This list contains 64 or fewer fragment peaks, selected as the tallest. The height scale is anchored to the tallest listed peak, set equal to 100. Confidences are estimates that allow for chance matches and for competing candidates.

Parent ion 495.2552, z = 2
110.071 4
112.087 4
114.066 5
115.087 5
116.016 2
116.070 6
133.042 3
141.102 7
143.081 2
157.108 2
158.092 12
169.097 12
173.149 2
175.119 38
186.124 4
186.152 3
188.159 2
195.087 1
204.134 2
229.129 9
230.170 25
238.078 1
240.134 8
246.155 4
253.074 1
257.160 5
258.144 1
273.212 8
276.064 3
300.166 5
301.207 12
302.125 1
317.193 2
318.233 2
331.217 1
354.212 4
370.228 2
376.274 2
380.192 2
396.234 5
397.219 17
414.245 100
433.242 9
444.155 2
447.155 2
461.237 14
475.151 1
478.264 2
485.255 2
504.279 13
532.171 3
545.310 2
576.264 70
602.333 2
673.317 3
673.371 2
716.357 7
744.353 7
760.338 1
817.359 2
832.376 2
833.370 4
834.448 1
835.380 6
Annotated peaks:
m/z 414.245: y4
m/z 576.264: b3
m/z 175.119: y1
m/z 230.170: tag ion
m/z 397.219: y4-NH3
m/z 461.237: b2
m/z 158.092: y1-NH3
m/z 301.207: b1
m/z 169.097: int. PA
m/z 229.129: y2-NH3
m/z 433.242: a2
m/z 273.212: a1
m/z 240.134: int. PAA
m/z 141.102: int. PA-CO
m/z 716.357: a5
m/z 744.353: b5
m/z 300.166: y3-NH3
m/z 115.087: int. AA-CO
m/z 396.234: y4-H2O
m/z 112.087: immonium R-NH3
m/z 246.155: y2
m/z 673.317: b4
m/z 276.064: int. C(cam)D
m/z 133.042: immonium C(cam)
m/z 157.108: y1-H2O
m/z 143.081: int. AA
m/z 444.155: int. C(cam)DPA
m/z 317.193: y3
Sequence: (tmt)-AC(cam)DPAAR, 99%
Mods: a TMT 6/10/11-plex tag on the N-terminus and carbamidomethylation on C2 | Theoretical neutral mass: 988.4963 Da | Error: -0.5 ppm | Bonds covered: 6 of 6 | Organism: Homo sapiens | Precursor neutral mass: 988.496 Da | Order taken from the database: none

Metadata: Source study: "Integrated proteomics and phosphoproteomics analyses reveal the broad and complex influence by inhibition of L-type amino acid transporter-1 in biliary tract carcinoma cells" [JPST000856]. Species sampled: Homo sapiens. Four biliary tract cancer cell lines were treated with the LAT1-specific inhibitor JPH203 to examine changes in protein expression and phosphorylation signalling. Treated and control samples of each cell line were labelled with tandem mass tags and analysed as whole proteome and as IMAC-enriched phosphoproteome, each labelled set split into several fractions. The sample: strain: KKU-055; material: biliary tract cancer cells; extract: whole proteome. The sample was digested using trypsin. Instrument of acquisition: Q Exactive.